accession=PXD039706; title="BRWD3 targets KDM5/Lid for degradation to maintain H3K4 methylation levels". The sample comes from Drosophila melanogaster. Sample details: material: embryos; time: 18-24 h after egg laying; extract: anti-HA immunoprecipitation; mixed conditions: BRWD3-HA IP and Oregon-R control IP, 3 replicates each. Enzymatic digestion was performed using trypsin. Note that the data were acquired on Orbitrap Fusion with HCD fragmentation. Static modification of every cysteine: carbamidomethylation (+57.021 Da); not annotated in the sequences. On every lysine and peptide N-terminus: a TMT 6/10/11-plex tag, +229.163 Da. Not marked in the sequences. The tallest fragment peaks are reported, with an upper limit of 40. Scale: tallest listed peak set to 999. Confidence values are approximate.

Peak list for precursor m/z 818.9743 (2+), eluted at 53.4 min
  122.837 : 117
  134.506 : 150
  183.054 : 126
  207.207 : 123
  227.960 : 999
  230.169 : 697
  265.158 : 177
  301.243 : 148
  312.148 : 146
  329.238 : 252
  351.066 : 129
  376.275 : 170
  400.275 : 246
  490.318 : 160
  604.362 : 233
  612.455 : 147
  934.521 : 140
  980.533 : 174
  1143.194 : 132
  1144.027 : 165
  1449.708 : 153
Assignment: VAVGTYNVNGGK - secure
Theoretical neutral mass: 1635.9350 Da
Precursor mass error: -0.6 ppm
Share of listed intensity explained: 46%
Cleavages seen: 7 of 11
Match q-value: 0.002
Source protein: phosphoinositide 5-phosphatase (Synj, Q5U0V7)
Location: 540-551
Organism: Drosophila melanogaster
Order taken from the database: V3-T5, Y6-N7
Annotated peaks:
  122.837 : 117 ?
  134.506 : 150 ?
  183.054 : 126 ?
  207.207 : 123 ?
  227.960 : 999 ?
  230.169 : 697 whole tag
  265.158 : 177 ?
  301.243 : 148 a1
  312.148 : 146 ?
  329.238 : 252 b1
  351.066 : 129 ?
  376.275 : 170 y1
  400.275 : 246 b2
  490.318 : 160 y3
  604.362 : 233 y4
  612.455 : 147 ?
  934.521 : 140 b7
  980.533 : 174 y7
  1143.194 : 132 ?
  1144.027 : 165 ?
  1449.708 : 153 ?